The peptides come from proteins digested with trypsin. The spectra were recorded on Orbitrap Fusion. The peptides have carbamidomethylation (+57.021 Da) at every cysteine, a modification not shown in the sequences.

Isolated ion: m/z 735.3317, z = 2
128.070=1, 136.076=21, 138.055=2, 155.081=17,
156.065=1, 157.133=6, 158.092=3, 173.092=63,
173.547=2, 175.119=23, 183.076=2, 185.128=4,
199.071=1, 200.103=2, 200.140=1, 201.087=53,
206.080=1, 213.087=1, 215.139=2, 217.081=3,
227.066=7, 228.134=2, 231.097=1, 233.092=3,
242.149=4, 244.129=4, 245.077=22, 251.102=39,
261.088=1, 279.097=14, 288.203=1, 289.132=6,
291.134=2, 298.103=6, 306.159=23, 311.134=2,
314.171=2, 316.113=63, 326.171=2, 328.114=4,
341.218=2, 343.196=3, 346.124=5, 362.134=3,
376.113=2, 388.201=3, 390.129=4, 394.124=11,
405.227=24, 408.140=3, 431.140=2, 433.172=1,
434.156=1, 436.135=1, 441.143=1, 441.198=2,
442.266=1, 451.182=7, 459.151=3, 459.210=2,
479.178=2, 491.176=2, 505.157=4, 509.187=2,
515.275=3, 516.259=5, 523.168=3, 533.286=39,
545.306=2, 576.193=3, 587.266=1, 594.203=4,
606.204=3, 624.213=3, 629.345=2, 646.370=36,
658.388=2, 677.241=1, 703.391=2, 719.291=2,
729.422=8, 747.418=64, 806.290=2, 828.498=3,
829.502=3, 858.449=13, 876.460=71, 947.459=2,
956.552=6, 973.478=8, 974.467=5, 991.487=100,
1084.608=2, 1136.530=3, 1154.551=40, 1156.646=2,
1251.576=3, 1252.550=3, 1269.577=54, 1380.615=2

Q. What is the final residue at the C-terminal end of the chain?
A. Arginine (R).

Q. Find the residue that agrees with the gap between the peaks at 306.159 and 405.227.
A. Gap 99.068: valine (V), residue mass 99.068.

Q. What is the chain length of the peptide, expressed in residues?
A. 12 residues.

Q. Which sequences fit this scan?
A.
#1 AEDYDETLQVMR, 99%

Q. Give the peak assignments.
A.
ion	m/z
Imm-Y	136.076
y1-NH3	158.092
a2	173.092
y1	175.119
b2-H2O	183.076
internal-QV-CO	200.140
b2	201.087
internal-ET-H2O	213.087
internal-TL	215.139
internal-ED-CO	217.081
internal-ED-H2O	227.066
internal-QV	228.134
internal-ET	231.097
internal-LQ	242.149
internal-ED	245.077
internal-DY-CO	251.102
internal-DY	279.097
y2-NH3	289.132
b3-H2O	298.103
y2	306.159
b3	316.113
internal-DET-H2O	328.114
internal-LQV	341.218
internal-TLQ	343.196
internal-DET	346.124
y3-NH3	388.201
internal-EDY-H2O	390.129
internal-DYD	394.124
y3	405.227
internal-EDY	408.140
internal-TLQV	442.266
a4	451.182
internal-DETL	459.210
b4	479.178
internal-YDET	509.187
y4-H2O	515.275
y4-NH3	516.259
internal-EDYD	523.168
y4	533.286
b5-H2O	576.193
b5	594.203
y5-NH3	629.345
y5	646.370
y6	747.418
b7-H2O	806.290
y7-H2O	858.449
y7	876.460
y8-H2O	973.478
y8-NH3	974.467
y8	991.487
y9-H2O	1136.530
y9	1154.551
y10-H2O	1251.576
y10-NH3	1252.550
y10	1269.577
y11-H2O	1380.615

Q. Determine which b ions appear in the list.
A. b2, b3, b4 and b5.

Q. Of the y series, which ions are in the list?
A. y1, y2, y3, y4, y5, y6, y7, y8, y9 and y10.

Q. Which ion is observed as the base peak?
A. m/z 991.487 corresponds to y8, i.e. the last 8 residues (DETLQVMR), charge 1+.

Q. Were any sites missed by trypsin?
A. Count: 0.